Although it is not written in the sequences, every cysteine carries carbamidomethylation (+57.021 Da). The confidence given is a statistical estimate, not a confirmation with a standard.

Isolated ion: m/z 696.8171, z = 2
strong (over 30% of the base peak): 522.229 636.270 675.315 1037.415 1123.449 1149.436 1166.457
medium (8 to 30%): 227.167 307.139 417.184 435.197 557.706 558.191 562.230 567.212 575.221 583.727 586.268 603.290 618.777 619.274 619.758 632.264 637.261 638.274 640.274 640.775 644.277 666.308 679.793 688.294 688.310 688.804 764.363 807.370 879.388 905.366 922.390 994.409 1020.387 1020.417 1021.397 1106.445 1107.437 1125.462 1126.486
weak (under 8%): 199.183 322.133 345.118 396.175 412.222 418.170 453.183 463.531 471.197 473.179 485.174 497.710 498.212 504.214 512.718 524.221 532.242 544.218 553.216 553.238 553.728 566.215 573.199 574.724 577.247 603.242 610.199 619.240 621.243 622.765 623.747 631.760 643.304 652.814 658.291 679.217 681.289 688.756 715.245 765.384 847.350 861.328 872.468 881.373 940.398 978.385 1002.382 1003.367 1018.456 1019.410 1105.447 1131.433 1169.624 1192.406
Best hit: LIEDDK(+43.01)NSQCK (90%)
Matched intensity: 41% | Bonds covered: 9 of 10 | Neutral mass: 1391.620 Da | Order not shown by the fragments: C10-K11
Ions assigned: 307.14 y2; 417.18 y3-H2O; 418.17 y3-NH3; 435.20 y3; 453.18 y7-NH3++; 473.18 int. IEDD; 504.21 y4-H2O; 522.23 y4; 574.72 y9-H2O++; 575.22 y9-NH3++; 583.73 y9++; 586.27 b5; 619.24 y5-NH3; 631.76 y10-NH3++; 632.26 y10-NH3++ 13C; 636.27 y5; 640.27 y10++; 688.31 p-NH3++; 807.37 y6; 905.37 y7-NH3; 922.39 y7; 1019.41 y8-H2O; 1020.39 y8-NH3; 1021.40 y8-NH3 13C; 1037.42 y8; 1149.44 y9-NH3; 1166.46 y9

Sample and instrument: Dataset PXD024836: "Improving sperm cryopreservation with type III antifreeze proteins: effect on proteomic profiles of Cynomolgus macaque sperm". The sample: organism: Macaca fascicularis; material: sperm. The peptides result from digestion with trypsin. The peptides were measured on timsTOF Pro.